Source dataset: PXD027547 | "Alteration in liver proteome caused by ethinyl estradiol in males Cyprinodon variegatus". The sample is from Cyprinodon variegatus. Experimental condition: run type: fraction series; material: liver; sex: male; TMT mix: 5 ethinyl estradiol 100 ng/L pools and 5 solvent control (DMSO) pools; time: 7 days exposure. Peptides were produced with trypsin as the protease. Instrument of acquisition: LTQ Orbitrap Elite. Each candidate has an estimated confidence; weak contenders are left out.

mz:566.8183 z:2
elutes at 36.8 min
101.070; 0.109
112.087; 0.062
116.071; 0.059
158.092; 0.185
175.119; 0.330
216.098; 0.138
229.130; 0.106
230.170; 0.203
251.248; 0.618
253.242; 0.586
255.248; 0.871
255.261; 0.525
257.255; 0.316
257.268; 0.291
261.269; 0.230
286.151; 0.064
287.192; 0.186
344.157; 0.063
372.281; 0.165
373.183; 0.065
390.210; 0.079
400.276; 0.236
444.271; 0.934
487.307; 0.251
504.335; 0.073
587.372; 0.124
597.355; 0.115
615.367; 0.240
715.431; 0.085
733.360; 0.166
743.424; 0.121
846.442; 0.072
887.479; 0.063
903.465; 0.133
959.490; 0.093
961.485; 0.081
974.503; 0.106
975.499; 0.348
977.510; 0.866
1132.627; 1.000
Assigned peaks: 175.119 (y_1 +R), 390.210 (y_4 +SGA), 733.360 (y_7 +SQQ), 846.442 (y_8 +I), 287.192 (b_1 +(tmt)-G), 400.276 (b_2 +I), 487.307 (b_3 +S), 615.367 (b_4 +Q), 743.424 (b_5 +Q), 887.479 (b_7 +SG), 158.092 (y_1-NH3), 229.130 (y_2-NH3), 286.151 (y_3-NH3), 373.183 (y_4-NH3), 597.355 (b_4-H2O), 372.281 (a_2), 587.372 (a_4), 715.431 (a_5), 1132.627 (p), 216.098 (internal-SGA), 344.157 (internal-SQQ), 101.070 (immonium Q), 112.087 (immonium R-NH3), 230.170 (tag ion)
Putative peptide: (tmt)-GISQQSGAR
Confidence: near certain
Modified residues: a TMT 6/10/11-plex tag on the N-terminus; Elemental formula: C43[13C]4H82N15[15N]O16; Theoretical neutral mass: 1131.6199 Da; Error: +1.9 ppm; Share of listed intensity explained: 41%; Stretches of unproven order: S6-G7